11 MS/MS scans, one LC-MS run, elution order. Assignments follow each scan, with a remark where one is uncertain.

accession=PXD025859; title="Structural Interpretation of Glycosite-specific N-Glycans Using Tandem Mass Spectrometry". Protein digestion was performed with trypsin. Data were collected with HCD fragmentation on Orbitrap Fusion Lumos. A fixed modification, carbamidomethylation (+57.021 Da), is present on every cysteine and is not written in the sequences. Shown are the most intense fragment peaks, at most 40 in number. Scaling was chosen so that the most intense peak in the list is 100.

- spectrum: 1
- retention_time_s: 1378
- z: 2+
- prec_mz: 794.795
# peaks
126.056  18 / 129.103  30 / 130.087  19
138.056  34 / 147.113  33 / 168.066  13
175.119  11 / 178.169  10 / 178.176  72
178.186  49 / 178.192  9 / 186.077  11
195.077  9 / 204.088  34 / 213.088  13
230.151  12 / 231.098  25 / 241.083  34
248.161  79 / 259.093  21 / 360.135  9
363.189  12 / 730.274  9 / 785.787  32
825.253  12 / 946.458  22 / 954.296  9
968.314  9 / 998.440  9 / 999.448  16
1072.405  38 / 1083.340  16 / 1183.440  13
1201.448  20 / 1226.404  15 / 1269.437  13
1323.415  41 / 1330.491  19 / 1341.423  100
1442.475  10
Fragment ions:
y1 +K: 147.113
y2 +T: 248.161
y3 +D: 363.189
y10: 1072.405
y11 +E: 1201.448
y12 +E: 1330.491
y13++ +E: 730.274
b2 +EE: 259.093
b9: 968.314
b11 +EE: 1226.404
b12 +D: 1341.423
b13 +T: 1442.475
y1-H2O: 129.103
y1-NH3: 130.087
y2-H2O: 230.151
y11-H2O: 1183.440
b2-H2O: 241.083
b12-H2O: 1323.415
a2: 231.098
parent-H2O++: 785.787
Peptide matches:
* EEEEGGEGEEEDTK and a sodium ion in place of a proton (+21.982 Da), position not fixed by the fragments: 0.90

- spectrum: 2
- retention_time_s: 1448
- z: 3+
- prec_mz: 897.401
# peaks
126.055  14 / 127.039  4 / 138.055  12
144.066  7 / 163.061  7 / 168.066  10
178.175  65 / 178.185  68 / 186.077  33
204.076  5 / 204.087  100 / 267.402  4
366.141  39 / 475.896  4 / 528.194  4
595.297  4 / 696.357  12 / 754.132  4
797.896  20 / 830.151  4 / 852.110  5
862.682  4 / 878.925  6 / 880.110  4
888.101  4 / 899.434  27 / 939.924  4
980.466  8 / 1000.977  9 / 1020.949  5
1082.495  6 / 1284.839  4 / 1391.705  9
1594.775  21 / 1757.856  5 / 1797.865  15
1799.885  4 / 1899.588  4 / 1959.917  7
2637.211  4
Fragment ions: no ion series assigned
Peptide matches: no reliable match

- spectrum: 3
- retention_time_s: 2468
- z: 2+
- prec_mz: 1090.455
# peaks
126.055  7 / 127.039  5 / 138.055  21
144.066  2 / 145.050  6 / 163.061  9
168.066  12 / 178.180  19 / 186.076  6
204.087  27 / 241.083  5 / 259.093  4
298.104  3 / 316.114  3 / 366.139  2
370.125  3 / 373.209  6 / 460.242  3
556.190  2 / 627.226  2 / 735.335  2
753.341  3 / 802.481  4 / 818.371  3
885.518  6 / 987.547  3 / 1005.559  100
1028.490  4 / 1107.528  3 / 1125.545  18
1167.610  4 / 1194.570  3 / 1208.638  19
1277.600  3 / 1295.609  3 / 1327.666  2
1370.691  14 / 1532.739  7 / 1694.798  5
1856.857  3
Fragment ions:
y3 +PEK: 373.209
y4 +S: 460.242
y10: 1028.490
y11 +P: 1125.545
b2 +EE: 259.093
y11-H2O: 1107.528
y12-H3PO4: 1194.570
y13-H3PO4: 1295.609
y18-H3PO4: 1694.798
b2-H2O: 241.083
b3-H2O: 370.125
b5-H2O: 556.190
b6-H2O: 627.226
Peptide matches:
* EEEEGAAATS[+79.9663]PPAEEAASPEK: 0.85
* something else: 0.15
Calculated monoisotopic mass: 2178.8842 Da

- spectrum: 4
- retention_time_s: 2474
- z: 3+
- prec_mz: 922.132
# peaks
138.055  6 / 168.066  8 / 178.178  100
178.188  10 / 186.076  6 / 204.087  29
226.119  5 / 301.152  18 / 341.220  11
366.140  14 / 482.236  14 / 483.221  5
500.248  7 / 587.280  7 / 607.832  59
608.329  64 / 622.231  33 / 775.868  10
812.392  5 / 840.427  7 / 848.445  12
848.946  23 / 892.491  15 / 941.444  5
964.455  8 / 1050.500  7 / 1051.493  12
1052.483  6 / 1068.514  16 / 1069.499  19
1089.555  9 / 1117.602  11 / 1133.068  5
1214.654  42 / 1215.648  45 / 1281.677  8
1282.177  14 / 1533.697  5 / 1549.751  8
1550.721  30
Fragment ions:
y3 +PPK: 341.220
y8: 892.491
y10 +PQ: 1117.602
y11 +P: 1214.654
y11++: 607.832
y15++: 848.445
y19++: 1089.555
y20++ +S: 1133.068
b4: 301.152
b6 +AQ: 500.248
b7 +S: 587.280
b9 +PQ: 812.392
b11 +Q[+0.9840]Q: 1069.499
b15: 1550.721
b6-H2O: 482.236
b6-NH3: 483.221
b15-NH3: 1533.697
internal PQ: 226.119
y11++ isotope: 608.329
y15++ isotope: 848.946
y11 isotope: 1215.648
Peptide matches:
* GSGVAQSPQQ[+0.9840]QPQQQPPQPQQPTPPK: 0.25
* GSGVAQSPQQQPQ[+0.9840]QQPPQPQQPTPPK: 0.20
* GSGVAQSPQQQPQQQ[+0.9840]PPQPQQPTPPK: 0.20
* GSGVAQSPQQQPQQ[+0.9840]QPPQPQQPTPPK: 0.15
* something else: 0.20

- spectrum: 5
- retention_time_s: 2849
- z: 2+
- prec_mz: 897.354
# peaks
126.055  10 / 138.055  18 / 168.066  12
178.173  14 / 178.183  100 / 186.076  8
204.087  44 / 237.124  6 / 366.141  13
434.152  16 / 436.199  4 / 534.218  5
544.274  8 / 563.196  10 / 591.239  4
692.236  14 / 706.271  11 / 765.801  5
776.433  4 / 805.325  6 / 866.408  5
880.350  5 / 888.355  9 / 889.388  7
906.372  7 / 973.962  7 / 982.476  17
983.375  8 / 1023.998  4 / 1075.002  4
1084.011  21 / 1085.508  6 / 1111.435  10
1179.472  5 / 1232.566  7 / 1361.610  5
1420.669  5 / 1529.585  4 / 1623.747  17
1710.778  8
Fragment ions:
y4: 534.218
y5 +G: 591.239
y6 +N[+0.9840]: 706.271
y8 +NY: 983.375
y9 +Q: 1111.435
y13: 1529.585
a2: 237.124
parent-H2O++: 888.355
Peptide matches:
* TYTDAMQNYN[+0.9840]GN[+0.9840]DER: 0.85
* something else: 0.15
Calculated monoisotopic mass: 1792.6846 Da

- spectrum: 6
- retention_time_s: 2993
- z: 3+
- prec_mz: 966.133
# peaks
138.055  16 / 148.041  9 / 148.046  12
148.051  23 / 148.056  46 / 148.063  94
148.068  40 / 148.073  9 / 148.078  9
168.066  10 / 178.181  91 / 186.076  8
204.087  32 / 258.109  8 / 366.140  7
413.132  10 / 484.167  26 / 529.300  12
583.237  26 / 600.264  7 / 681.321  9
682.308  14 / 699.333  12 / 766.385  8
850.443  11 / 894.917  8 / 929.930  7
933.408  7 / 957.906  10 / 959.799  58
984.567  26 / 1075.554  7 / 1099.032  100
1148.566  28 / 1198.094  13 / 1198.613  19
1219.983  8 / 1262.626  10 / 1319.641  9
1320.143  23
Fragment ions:
y5: 529.300
y8 +PHS: 850.443
y10 +PQ: 1075.554
y19++: 929.930
y22++ +PLQ: 1099.032
y23++ +V: 1148.566
y24++ +V: 1198.094
y27++ +N[+0.9840]GA: 1319.641
b2 +QE: 258.109
b6: 600.264
b7 +V: 699.333
b4-NH3: 413.132
b5-NH3: 484.167
b6-NH3: 583.237
b7-H2O: 681.321
b7-NH3: 682.308
parent-H2O+++: 959.799
y27++ isotope: 1320.143
Peptide matches:
* QEN[+0.9840]GAVVPLQAGDGEEGPAPQPHSPPSTK isolated at M+1: 0.90
Calculated monoisotopic mass: 2894.3682 Da

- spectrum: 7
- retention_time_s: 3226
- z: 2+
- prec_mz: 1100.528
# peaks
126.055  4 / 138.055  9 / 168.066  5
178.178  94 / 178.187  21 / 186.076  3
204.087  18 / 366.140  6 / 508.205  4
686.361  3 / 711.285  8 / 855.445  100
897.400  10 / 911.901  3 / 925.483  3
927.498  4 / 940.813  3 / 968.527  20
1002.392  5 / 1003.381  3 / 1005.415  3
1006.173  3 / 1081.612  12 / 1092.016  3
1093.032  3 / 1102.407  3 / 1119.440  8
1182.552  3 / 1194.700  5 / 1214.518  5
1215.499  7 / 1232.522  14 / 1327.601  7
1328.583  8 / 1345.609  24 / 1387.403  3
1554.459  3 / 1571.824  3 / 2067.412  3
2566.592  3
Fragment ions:
y7: 855.445
y8 +I: 968.527
y9 +I: 1081.612
y10 +I: 1194.700
b10: 1119.440
b11 +I: 1232.522
b12 +I: 1345.609
b10-NH3: 1102.407
b11-H2O: 1214.518
b11-NH3: 1215.499
b12-H2O: 1327.601
b12-NH3: 1328.583
parent-NH3++: 1092.016
Peptide matches:
* N[+0.9840]TNDANSCQIIIPQNQVNR: 0.25
* NTNDAN[+0.9840]SCQIIIPQNQVNR: 0.15
* NTN[+0.9840]DANSCQIIIPQNQVNR: 0.15
* something else: 0.45

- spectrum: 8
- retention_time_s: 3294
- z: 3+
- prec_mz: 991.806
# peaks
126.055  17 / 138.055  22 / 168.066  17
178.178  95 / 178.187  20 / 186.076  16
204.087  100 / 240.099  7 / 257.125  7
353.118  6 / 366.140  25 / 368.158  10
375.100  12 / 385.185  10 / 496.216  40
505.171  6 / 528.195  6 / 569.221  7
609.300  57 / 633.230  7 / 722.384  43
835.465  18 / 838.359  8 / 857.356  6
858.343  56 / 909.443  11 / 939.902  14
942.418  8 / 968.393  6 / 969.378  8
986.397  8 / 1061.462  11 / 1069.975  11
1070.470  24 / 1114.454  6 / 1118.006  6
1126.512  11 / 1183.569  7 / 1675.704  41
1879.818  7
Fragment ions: no ion series assigned
Peptide matches: none found

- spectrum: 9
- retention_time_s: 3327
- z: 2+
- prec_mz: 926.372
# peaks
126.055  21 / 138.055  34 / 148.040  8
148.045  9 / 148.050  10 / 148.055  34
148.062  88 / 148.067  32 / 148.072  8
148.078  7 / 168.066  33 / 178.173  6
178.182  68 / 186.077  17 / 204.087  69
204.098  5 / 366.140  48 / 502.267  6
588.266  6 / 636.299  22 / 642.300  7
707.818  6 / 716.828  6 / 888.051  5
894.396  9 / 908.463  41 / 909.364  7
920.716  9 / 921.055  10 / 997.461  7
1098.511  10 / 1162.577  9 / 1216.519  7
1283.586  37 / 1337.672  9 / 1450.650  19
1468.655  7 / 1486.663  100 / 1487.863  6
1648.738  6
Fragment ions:
b4: 502.267
Peptide matches:
* TLWTSDQQDDDGGEGNN: 0.60
* something else: 0.40

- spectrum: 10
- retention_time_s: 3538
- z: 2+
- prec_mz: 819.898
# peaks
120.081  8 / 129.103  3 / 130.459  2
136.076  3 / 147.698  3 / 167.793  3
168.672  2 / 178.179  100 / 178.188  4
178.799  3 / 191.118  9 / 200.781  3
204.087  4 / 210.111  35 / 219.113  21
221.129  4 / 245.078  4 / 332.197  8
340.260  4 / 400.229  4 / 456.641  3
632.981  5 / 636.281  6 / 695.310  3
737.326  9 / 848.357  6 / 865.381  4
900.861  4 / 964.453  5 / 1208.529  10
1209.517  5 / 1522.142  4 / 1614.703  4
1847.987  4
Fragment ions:
y7: 636.281
y8 +T: 737.326
y9 +Q: 865.381
y10 +V: 964.453
y12 +DE: 1208.529
b2 +AF: 219.113
b3 +L: 332.197
y1-H2O: 129.103
y9-NH3: 848.357
a2: 191.118
imm(F): 120.081
Peptide matches:
* AFLVDEVQTGGGCTGK: 0.90
Calculated monoisotopic mass: 1637.7719 Da

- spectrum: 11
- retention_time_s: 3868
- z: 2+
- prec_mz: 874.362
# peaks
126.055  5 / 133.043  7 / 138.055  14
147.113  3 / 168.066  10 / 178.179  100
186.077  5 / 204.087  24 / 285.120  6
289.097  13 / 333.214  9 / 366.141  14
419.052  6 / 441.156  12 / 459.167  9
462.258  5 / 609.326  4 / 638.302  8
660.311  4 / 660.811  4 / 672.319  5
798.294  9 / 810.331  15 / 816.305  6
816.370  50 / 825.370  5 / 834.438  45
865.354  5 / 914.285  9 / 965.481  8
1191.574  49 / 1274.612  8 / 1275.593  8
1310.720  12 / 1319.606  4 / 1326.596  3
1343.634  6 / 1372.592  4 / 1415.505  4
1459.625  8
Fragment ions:
y1 +K: 147.113
y3 +SV: 333.214
y4 +E: 462.258
y5 +F: 609.326
y7 +PQ: 834.438
y8 +M: 965.481
y10 +PE: 1191.574
y11 +T[+79.9663]: 1372.592
y12 +S: 1459.625
y13++ +C: 810.331
b3 +GAC: 289.097
b8: 914.285
b12: 1415.505
y11-H3PO4: 1274.612
b5-H3PO4: 459.167
b8-H3PO4: 816.305
parent-H3PO4++: 825.370
parent-H2O++: 865.354
imm(C(cam)): 133.043
Peptide matches:
* GACST[+79.9663]PEMPQFESVK: 0.95
Calculated monoisotopic mass: 1746.6994 Da